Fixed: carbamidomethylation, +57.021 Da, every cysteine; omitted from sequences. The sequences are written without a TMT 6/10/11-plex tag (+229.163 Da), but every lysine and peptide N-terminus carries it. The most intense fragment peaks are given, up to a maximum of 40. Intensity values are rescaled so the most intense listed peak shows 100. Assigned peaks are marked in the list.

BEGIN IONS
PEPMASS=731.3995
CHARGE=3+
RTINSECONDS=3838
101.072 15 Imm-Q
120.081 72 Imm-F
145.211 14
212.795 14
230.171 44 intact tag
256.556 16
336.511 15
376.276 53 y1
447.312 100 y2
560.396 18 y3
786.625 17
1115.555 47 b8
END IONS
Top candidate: AQTQEQAEFAVEALAK
P(correct): 0.90
Modifications: only the fixed ones
Chemical formula: C91[13C]8H160N22[15N]2O31
Theoretical neutral mass: 2191.1890 Da
Matched intensity: 82%
Bond coverage: 4 of 15

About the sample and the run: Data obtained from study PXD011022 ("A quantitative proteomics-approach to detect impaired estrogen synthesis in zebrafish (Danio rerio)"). The analysed material came from Danio rerio. Zebrafish were exposed for 21 days to the aromatase inhibitor fadrozole at 0, 0.1, 1 and 10 µg/L in a fish short-term reproduction assay to link aromatase inhibition with reproductive effects. Liver and gonad proteomes of each sex were quantified by TMT-6plex, with the dose groups and replicates pooled into one multiplexed run per tissue. Protease for the digest: trypsin. Spectra were acquired on Q Exactive.